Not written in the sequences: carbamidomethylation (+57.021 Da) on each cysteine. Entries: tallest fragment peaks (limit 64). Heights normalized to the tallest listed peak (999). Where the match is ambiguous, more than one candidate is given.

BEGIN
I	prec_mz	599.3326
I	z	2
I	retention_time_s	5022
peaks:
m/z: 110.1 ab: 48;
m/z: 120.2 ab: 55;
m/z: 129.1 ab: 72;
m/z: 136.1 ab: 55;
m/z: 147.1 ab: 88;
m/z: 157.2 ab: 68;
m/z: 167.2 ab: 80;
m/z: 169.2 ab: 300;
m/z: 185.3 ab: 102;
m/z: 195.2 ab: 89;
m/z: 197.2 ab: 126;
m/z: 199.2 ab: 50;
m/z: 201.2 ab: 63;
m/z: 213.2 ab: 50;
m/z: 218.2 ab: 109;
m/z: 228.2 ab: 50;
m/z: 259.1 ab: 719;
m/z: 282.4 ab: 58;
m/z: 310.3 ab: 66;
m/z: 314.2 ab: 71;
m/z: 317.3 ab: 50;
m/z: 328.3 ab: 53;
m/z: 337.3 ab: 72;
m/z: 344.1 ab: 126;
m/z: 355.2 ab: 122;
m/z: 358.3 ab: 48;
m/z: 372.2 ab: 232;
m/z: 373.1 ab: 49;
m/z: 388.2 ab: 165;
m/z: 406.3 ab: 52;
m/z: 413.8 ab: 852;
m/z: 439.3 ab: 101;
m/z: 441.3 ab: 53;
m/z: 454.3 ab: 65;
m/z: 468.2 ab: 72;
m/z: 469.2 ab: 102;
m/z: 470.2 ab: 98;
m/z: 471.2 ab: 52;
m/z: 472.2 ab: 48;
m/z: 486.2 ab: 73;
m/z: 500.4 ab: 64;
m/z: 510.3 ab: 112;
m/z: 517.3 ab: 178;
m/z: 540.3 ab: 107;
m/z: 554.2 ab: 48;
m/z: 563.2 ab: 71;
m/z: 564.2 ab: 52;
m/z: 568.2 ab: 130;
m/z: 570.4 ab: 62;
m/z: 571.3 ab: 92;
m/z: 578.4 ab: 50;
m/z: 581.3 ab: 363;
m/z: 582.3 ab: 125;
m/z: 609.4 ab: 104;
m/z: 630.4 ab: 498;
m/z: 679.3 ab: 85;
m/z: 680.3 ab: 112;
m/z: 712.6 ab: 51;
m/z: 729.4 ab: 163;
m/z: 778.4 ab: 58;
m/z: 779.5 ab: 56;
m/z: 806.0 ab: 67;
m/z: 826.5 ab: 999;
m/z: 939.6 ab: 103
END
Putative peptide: [Glu->pyro-Glu]-EM[Oxidation]LPVLEAVAK, probability 90%
PTMs: cyclisation to pyroglutamate on the N-terminus and oxidation on M2
Chemical formula: C54H92N12O16S
Monoisotopic mass: 1196.6475 Da
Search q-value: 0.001
Observed mass: 1196.651 Da
Residues whose order the peaks leave open: E1-M2
Interpreted peaks: {"y1 +K": 147.1, "y2 +A": 218.2, "y3 +V": 317.3, "y4 +A": 388.2, "y5 +E": 517.3, "y6 +L": 630.4, "y7 +V": 729.4, "y8 +P": 826.5, "y8 2+": 413.8, "y9 +L": 939.6, "b2 +[Glu->pyro-Glu]-EM[Oxidation]": 259.1, "b3 +L": 372.2, "b4 +P": 469.2, "b5 +V": 568.2, "y1-H2O": 129.1, "y2-NH3": 201.2, "y5-NH3": 500.4, "a3": 344.1, "a5": 540.3, "b3 isotope": 373.1}

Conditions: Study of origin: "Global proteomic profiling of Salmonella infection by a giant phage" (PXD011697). The sample was taken from Salmonella phage SPN3US. For digestion, trypsin was used. Source instrument: Orbitrap Fusion Lumos. Fragment m/z values are accurate only to about 0.5.